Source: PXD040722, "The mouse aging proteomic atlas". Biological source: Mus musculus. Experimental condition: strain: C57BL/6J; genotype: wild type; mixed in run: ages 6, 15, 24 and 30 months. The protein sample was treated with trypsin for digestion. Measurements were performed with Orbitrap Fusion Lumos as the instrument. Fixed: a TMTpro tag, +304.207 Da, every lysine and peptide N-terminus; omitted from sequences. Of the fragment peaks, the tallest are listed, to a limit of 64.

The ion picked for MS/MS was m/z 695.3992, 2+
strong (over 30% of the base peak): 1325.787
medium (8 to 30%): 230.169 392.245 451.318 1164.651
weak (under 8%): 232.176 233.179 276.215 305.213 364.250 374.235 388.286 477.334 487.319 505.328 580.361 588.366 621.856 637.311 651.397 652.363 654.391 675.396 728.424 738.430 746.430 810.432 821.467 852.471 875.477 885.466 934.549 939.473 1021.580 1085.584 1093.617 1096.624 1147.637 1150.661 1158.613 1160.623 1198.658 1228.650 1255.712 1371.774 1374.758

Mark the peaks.
y(1) +K 451.32, y(2) +E 580.36, y(3) +A 651.40, y(4) +S 738.43, y(5) +M(ox) 885.47, b(1) +S 392.25, b(2) +L 505.33, b(3) +M(ox) 652.36, b(5) +SA 810.43, b(6) +E 939.47, y(5)-64 821.47, y(6)-64 934.55, b(2)-18 487.32, b(3)-64 588.37, b(4)-64 675.40, b(5)-64 746.43, b(6)-64 875.48, a(1) 364.25, a(2) 477.33, whole tag 305.21

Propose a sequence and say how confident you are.
SLM(ox)SAEK
Probability: 0.99